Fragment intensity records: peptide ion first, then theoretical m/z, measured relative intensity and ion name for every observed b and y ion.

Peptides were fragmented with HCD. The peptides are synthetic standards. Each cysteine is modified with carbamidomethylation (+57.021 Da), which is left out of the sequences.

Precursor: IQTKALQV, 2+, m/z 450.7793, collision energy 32
118.086 44 y1
242.150 73 b2
246.145 20 y2
328.211 4 b6++
343.198 9 b3
359.229 7 y3
392.240 3 b7++
430.266 8 y4
471.293 5 b4
542.330 69 b5
558.361 19 y5
655.414 15 b6
659.409 100 y6
787.467 31 y7

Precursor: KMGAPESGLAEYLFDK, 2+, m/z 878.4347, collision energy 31
147.113 40 y1
260.143 12 b2
262.140 72 y2
317.164 6 b3
388.201 63 b4
409.208 69 y3
471.739 3 b10++
522.292 26 y4
536.261 9 b11++
614.297 11 b6
617.792 3 b12++
684.838 25 y12++
685.356 54 y5
701.329 8 b7
814.398 22 y6
871.434 11 b9
885.435 23 y7
942.471 12 b10
1055.541 17 y9
1071.514 31 b11
1142.573 25 y10
1234.577 22 b12
1271.615 5 y11
1347.661 20 b13
1368.668 100 y12
1439.705 8 y13
1494.730 11 b14
1496.727 29 y14

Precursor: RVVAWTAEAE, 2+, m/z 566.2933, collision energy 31
148.060 77 y1
219.098 92 y2
256.177 2 b2
306.684 2 b5++
348.140 7 y3
355.245 9 b3
357.208 8 b6++
392.727 8 b7++
419.177 3 y4
426.282 13 b4
457.248 9 b8++
492.767 2 b9++
520.225 3 y5
612.362 38 b5
713.409 43 b6
784.446 72 b7
913.489 100 b8
984.526 27 b9

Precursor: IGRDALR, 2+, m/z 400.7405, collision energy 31
171.113 9 b2
175.119 100 y1
288.203 3 y2
315.688 11 y5++
327.214 11 b3
344.198 19 y6++
359.240 44 y3
442.241 43 b4
474.267 30 y4
513.278 24 b5
626.362 60 b6

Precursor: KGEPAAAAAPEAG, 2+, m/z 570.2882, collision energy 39
147.076 44 y2
186.124 5 b2
276.119 5 y3
277.650 1 b6++
313.169 7 b7++
315.166 13 b3
348.687 12 b8++
373.172 44 y4
384.206 6 b9++
412.219 8 b4
444.209 4 y5
483.256 11 b5
554.293 22 b6
625.330 39 b7
696.367 57 b8
767.405 100 b9
864.457 2 b10
993.500 14 b11